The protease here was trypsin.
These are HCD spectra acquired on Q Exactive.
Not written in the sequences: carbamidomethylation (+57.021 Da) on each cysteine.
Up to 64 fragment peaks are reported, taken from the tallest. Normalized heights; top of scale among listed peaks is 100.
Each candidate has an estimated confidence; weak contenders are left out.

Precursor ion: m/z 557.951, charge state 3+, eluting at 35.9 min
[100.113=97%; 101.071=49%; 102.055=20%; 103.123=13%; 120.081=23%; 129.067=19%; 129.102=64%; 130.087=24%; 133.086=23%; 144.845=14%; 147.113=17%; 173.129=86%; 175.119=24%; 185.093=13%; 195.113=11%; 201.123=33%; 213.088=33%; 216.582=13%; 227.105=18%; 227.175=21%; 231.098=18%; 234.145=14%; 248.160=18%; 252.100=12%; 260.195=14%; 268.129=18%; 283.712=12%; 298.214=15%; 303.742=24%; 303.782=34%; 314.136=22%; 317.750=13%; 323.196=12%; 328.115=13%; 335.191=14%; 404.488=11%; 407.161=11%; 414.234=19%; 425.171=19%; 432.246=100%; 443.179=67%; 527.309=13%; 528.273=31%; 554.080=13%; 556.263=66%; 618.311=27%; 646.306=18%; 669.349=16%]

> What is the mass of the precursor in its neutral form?
1670.831 Da, found by subtracting 1.00728 from the m/z and multiplying the difference by 3.

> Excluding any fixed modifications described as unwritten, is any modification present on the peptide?
Modifications to report: none.

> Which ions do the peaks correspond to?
{"147.11": "y1", "248.16": "y2", "335.19": "y3", "432.25": "y4", "618.31": "y6", "213.09": "b2", "314.14": "b3", "443.18": "b4", "556.26": "b5", "669.35": "b6", "129.10": "y1-H2O", "130.09": "y1-NH3", "414.23": "y4-H2O", "425.17": "b4-H2O", "185.09": "a2", "102.06": "imm(E)"}

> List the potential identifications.
PDTEIIVTNAGEPSTK 99%

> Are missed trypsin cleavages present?
It has none.

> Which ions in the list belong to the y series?
y1, y2, y3, y4 and y6.

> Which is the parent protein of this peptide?
BcDNA.GH08860 (Tps1, Q9Y119), residues 2 to 17.